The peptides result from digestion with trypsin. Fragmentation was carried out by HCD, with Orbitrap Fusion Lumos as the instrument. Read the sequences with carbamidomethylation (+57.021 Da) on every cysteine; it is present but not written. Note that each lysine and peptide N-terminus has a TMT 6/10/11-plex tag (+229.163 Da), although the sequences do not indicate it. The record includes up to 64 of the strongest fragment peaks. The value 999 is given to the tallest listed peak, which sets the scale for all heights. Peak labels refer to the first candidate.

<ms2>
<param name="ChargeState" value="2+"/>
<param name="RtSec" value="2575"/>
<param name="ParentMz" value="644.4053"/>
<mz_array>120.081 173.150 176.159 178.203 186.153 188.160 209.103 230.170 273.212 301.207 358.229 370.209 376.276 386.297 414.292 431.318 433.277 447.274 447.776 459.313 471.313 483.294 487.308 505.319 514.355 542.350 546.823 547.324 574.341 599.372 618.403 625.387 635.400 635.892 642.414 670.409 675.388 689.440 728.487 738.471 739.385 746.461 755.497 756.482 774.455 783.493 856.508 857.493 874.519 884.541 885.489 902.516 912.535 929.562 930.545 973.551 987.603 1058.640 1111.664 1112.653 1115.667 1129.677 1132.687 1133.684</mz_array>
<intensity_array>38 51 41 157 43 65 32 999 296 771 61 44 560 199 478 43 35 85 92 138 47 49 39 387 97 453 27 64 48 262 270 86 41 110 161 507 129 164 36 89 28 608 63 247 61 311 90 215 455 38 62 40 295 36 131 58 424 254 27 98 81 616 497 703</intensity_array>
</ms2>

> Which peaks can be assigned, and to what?
- 376.28: y1
- 505.32: y2
- 618.40: y3
- 746.46: y4
- 874.52: y6
- 987.60: y7
- 301.21: b1
- 414.29: b2
- 471.31: b3
- 542.35: b4
- 670.41: b5
- 783.49: b6
- 912.54: b7
- 487.31: y2-H2O
- 856.51: y6-H2O
- 857.49: y6-NH3
- 273.21: a1
- 386.30: a2
- 514.36: a4
- 642.41: a5
- 755.50: a6
- 884.54: a7
- 635.40: p-H2O^2+
- 635.89: p-NH3^2+
- 370.21: int(LGAQ)
- 230.17: tag ion

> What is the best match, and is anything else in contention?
{"ALGAQIEK": 0.99}

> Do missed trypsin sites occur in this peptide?
No missed sites.

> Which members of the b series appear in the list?
b1, b2, b3, b4, b5, b6 and b7.

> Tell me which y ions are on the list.
y1, y2, y3, y4, y6 and y7.